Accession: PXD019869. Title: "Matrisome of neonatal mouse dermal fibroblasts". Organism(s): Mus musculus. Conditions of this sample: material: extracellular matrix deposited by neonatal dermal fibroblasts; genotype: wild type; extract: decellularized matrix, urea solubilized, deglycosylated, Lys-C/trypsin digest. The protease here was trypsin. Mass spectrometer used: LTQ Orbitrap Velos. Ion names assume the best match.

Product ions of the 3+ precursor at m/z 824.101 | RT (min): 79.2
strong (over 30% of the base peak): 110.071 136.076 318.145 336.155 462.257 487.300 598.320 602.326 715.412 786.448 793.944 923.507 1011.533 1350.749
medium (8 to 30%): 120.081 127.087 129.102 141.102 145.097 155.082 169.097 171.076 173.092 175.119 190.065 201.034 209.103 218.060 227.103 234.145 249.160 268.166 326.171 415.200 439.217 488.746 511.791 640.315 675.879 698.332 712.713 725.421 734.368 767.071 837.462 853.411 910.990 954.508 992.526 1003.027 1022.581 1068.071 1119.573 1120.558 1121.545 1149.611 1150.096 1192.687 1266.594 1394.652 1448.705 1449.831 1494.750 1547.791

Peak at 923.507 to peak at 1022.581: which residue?
Taking the difference yields 99.074, in agreement with valine (V), residue mass 99.068.

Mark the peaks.
immonium H (110.071) | immonium F (120.081) | immonium Y (136.076) | a2 (145.097) | b2-18 (155.082) | b2 (173.092) | y1 (175.119) | int(HA) (209.103) | b3-18 (318.145) | b3 (336.155) | y8(2+) (462.257) | y4 (487.300) | y9(2+) (511.791) | y5 (602.326) | y13(2+) (675.879) | y6 (715.412) | y14(2+) (725.421) | y7 (786.448) | y15(2+) (793.944) | y16(2+) (837.462) | y17(2+) (910.990) | y8 (923.507) | y18(2+) (954.508) | y19-17(2+) (1003.027) | y19(2+) (1011.533) | y9 (1022.581) | y20(2+) (1068.071) | y21(2+) (1149.611) | y11 (1192.687) | y13 (1350.749) | b14 (1448.705) | y14 (1449.831) | b15 (1547.791)

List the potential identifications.
ATYLNSFSHVGTGIVHAIN[+0.9840]NVVR - 0.95

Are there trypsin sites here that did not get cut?
No missed cleavages.